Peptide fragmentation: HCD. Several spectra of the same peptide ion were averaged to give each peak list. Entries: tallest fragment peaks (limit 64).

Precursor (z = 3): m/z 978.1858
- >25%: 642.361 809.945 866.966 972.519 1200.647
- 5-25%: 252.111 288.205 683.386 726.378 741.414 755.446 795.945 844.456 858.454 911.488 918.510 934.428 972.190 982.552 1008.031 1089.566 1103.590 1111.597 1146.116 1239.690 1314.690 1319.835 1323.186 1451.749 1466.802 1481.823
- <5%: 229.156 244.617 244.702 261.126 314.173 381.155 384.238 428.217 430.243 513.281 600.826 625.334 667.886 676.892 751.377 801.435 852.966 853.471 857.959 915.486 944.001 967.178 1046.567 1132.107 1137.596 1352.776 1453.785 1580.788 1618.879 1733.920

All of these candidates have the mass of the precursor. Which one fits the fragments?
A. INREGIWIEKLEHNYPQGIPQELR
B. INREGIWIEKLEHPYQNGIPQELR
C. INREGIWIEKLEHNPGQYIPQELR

INREGIWIEKLEHNPGQYIPQELR (C). Matched b and y ions: 26 for A, 24 for B and 32 for C.

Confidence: very strong
Ions assigned: 252.111 = internal-HN, 288.205 = y2, 381.155 = internal-EHN, 384.238 = b3, 513.281 = b4, 600.826 = y10++, 625.334 = y5-NH3, 642.361 = y5, 667.886 = b11-H2O++, 676.892 = b11++, 683.386 = b6, 726.378 = y12++, 741.414 = b12++, 755.446 = y6, 801.435 = b13-NH3++, 809.945 = b13++, 857.959 = b14-H2O++, 858.454 = b14-NH3++, 866.966 = b14++, 911.488 = y15++, 915.486 = b15++, 918.510 = y7, 944.001 = b16++, 972.190 = prec-H2O+++, 972.519 = prec-NH3+++, 982.552 = b8, 1008.031 = b17++, 1046.567 = y8, 1089.566 = b18++, 1103.590 = y9, 1111.597 = b9, 1137.596 = b19-NH3++, 1146.116 = b19++, 1200.647 = y10, 1239.690 = b10, 1314.690 = y11, 1323.186 = b22++, 1352.776 = b11, 1451.749 = y12, 1466.802 = prec++, 1481.823 = b12, 1580.788 = y13, 1618.879 = b13